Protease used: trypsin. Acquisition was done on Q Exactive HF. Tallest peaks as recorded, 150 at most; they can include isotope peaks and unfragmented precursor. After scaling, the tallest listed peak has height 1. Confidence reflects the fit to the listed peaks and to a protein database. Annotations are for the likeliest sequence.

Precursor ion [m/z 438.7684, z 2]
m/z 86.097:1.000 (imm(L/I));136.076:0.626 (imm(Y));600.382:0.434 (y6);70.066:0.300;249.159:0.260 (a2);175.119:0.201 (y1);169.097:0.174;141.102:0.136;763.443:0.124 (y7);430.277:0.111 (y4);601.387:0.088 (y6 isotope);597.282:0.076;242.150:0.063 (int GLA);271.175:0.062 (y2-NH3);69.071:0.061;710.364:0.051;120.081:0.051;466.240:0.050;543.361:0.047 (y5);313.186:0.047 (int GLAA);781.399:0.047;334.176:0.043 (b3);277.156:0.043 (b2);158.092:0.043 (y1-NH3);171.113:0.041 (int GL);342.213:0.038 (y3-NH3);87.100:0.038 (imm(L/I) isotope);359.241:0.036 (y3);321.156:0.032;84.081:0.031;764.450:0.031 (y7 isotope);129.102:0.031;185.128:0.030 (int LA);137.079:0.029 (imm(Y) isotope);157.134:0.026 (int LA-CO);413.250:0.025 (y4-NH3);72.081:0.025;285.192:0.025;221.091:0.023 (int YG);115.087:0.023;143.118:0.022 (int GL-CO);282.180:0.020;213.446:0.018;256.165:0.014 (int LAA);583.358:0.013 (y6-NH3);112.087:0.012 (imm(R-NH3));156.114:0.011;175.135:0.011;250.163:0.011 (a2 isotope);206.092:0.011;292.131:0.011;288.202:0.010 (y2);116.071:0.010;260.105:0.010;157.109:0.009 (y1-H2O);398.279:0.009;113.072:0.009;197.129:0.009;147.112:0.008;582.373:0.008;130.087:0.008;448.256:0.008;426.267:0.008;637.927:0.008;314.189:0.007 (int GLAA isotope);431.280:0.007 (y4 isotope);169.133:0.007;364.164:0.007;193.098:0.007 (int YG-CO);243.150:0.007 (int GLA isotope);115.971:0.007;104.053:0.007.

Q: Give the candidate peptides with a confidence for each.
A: IYGLAALR
Confidence: 99%

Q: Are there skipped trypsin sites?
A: Count: 0.

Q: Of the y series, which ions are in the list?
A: y1, y2, y3, y4, y5, y6 and y7.